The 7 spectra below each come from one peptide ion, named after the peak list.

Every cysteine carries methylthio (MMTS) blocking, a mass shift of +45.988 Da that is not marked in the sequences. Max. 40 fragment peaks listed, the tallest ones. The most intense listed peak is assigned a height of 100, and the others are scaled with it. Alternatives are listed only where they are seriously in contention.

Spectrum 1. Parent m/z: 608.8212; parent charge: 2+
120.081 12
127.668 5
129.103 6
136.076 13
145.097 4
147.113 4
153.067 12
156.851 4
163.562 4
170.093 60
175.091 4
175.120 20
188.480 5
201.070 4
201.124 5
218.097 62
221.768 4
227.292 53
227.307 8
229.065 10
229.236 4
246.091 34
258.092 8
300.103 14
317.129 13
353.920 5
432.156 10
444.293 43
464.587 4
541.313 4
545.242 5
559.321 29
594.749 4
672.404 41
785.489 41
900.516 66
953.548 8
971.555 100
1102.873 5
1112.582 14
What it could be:
* NMADLLDAVVR	99%
Peak annotations: 175.120 -> y1; 218.097 -> a2; 229.065 -> b2-NH3; 246.091 -> b2; 300.103 -> b3-NH3; 317.129 -> b3; 432.156 -> b4; 444.293 -> y4; 541.313 -> y5-H2O; 545.242 -> b5; 559.321 -> y5; 672.404 -> y6; 785.489 -> y7; 900.516 -> y8; 953.548 -> y9-H2O; 971.555 -> y9

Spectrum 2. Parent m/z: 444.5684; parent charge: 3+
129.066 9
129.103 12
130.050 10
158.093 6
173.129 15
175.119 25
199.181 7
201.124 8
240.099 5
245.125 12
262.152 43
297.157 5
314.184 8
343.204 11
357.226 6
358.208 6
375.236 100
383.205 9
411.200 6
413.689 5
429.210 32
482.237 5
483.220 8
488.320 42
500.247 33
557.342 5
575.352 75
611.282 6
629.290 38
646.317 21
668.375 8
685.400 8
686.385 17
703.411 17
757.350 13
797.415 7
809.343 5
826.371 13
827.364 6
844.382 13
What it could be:
* KGQDAEQSLLSR	99%
Peak annotations: 158.093 -> y1-NH3; 173.129 -> int(SL-CO); 175.119 -> y1; 201.124 -> int(SL); 245.125 -> y2-NH3; 262.152 -> y2; 297.157 -> b3-NH3; 314.184 -> b3; 343.204 -> y6-H2O²⁺; 357.226 -> y3-H2O; 358.208 -> y3-NH3; 375.236 -> y3; 411.200 -> b4-H2O; 413.689 -> b8-H2O²⁺; 429.210 -> b4; 482.237 -> b5-H2O; 483.220 -> b5-NH3; 488.320 -> y4; 500.247 -> b5; 557.342 -> y5-H2O; 575.352 -> y5; 611.282 -> b6-H2O; 629.290 -> b6; 685.400 -> y6-H2O; 686.385 -> y6-NH3; 703.411 -> y6; 757.350 -> b7; 826.371 -> b8-H2O; 844.382 -> b8

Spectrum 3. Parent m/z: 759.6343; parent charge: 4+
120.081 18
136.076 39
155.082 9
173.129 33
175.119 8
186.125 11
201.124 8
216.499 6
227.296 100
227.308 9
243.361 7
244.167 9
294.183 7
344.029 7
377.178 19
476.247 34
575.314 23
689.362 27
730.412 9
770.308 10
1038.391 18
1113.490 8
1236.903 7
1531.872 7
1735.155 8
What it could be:
* GPITTFIVEPFVPHNEEYYLNVVSDR	90%
Peak annotations: 120.081 -> immonium F; 136.076 -> immonium Y; 155.082 -> b2; 175.119 -> y1; 377.178 -> y3; 476.247 -> y4; 575.314 -> y5; 689.362 -> y6; 730.412 -> b7; 770.308 -> int(PHNEEY)

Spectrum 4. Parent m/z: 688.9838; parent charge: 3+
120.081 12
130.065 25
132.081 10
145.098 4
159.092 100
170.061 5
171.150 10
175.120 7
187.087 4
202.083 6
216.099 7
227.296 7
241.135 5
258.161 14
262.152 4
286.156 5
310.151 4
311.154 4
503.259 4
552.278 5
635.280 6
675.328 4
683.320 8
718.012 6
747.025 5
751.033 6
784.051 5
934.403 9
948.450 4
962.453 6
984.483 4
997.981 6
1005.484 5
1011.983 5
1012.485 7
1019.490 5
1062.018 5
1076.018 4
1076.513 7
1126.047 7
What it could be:
* RYEADQGNFSTLMAGNYK	90%
Peak annotations: 120.081 -> immonium F; 552.278 -> y5; 635.280 -> b5; 683.320 -> y6; 934.403 -> b8; 984.483 -> y9

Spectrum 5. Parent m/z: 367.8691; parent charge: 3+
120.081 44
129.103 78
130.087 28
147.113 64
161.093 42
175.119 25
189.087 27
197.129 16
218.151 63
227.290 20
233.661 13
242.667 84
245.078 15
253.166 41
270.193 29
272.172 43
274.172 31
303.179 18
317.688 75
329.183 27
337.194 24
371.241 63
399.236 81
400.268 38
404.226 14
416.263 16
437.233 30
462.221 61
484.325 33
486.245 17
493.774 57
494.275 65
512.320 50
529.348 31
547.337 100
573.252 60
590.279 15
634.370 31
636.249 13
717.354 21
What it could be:
* LREIQDEAK	99%
Peak annotations: 129.103 -> y1-H2O; 130.087 -> y1-NH3; 147.113 -> y1; 218.151 -> y2; 253.166 -> b2-NH3; 270.193 -> b2; 329.183 -> y3-H2O; 371.241 -> a3; 399.236 -> b3; 462.221 -> y4; 484.325 -> a4; 486.245 -> y8-NH3²⁺; 512.320 -> b4; 573.252 -> y5-NH3; 590.279 -> y5

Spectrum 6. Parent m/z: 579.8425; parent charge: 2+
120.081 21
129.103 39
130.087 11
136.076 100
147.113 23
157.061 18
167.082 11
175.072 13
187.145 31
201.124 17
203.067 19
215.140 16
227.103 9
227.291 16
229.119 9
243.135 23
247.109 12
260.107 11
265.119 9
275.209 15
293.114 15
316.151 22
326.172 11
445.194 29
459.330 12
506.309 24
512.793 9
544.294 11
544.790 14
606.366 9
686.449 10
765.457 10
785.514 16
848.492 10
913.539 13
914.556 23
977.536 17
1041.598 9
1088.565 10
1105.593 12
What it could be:
* FPEVAELLLK	99%
Peak annotations: 120.081 -> immonium F; 129.103 -> y1-H2O; 130.087 -> y1-NH3; 147.113 -> y1; 506.309 -> y9²⁺; 686.449 -> y6; 785.514 -> y7; 914.556 -> y8

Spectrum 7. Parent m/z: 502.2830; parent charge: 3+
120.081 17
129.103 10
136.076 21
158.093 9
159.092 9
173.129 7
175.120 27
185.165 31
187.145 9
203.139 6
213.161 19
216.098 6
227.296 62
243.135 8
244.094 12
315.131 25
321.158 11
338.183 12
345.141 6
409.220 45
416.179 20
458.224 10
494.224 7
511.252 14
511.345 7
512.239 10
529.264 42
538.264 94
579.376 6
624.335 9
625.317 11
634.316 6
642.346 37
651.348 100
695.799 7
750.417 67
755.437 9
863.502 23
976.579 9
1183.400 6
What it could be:
* ITNEAIIVIEAYR	99%
Peak annotations: 136.076 -> immonium Y; 158.093 -> y1-NH3; 175.120 -> y1; 185.165 -> int(IV-CO); 187.145 -> a2; 213.161 -> int(IV); 216.098 -> int(TN); 243.135 -> int(IE); 244.094 -> int(NE); 315.131 -> int(NEA); 321.158 -> y2-NH3; 338.183 -> y2; 345.141 -> int(TNE); 409.220 -> y3; 416.179 -> int(TNEA); 458.224 -> b4; 511.252 -> b5-H2O; 512.239 -> b5-NH3; 529.264 -> b5; 538.264 -> y4; 624.335 -> b6-H2O; 625.317 -> b6-NH3; 634.316 -> y5-NH3; 642.346 -> b6; 651.348 -> y5; 750.417 -> y6; 755.437 -> b7; 863.502 -> y7; 976.579 -> y8

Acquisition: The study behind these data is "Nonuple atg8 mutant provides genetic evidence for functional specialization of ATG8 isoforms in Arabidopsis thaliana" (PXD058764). Material from Arabidopsis thaliana was analysed. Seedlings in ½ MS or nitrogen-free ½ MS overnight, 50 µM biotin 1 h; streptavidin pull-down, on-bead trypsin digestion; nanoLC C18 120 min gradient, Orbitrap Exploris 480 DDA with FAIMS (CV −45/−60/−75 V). Sample details: strain: Col-0; material: seedlings, 7-day-old; extract: streptavidin pull-down of biotinylated proteins, on-bead trypsin digest. Proteins were proteolysed with trypsin. Instrument = Orbitrap Exploris 480; fragmentation = HCD.